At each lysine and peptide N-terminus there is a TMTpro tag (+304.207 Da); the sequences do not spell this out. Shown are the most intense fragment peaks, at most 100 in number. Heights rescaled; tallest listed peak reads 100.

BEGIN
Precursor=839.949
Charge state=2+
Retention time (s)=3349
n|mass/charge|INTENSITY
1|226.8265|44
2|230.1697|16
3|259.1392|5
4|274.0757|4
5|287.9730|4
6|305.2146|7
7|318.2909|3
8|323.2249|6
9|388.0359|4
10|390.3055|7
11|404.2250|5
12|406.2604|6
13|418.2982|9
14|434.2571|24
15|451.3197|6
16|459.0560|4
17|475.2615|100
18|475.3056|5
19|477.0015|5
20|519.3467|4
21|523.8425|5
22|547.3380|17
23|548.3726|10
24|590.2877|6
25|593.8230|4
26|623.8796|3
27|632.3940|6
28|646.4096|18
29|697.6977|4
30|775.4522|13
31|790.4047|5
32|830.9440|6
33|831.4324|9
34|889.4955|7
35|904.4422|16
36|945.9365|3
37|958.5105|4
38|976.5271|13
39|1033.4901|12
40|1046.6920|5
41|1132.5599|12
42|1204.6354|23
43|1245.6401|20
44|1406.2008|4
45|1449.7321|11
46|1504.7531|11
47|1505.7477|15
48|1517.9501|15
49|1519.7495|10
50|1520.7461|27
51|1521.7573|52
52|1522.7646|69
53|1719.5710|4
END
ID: ELVENSIDAGATR (0.50); else ELVENSLDAGATR (0.50)
Neutral mass: 1677.883 Da
Fragment ions, taking the likeliest candidate:
259.14,y2-NH3
305.21,intact tag
404.23,y4
406.26,a1
434.26,b1
475.26,y5
519.35,a2
547.34,b2
590.29,y6
646.41,b3
775.45,b4
790.40,y8
830.94,precursor-H2O++
831.43,precursor-NH3++
889.50,b5
904.44,y9
958.51,b6-H2O
976.53,b6
1033.49,y10
1132.56,y11
1204.64,b8
1245.64,y12

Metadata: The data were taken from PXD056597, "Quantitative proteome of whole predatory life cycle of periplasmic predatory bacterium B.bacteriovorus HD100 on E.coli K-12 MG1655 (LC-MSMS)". The sample was prepared from Bdellovibrio bacteriovorus HD100. Recorded for this sample: strain: HD100 and K-12 MG1655; material: cell pellet; genotype: wild type; medium: Ca/HEPES buffer. The enzyme used for digestion was trypsin. Acquisition was done on Orbitrap Fusion Lumos.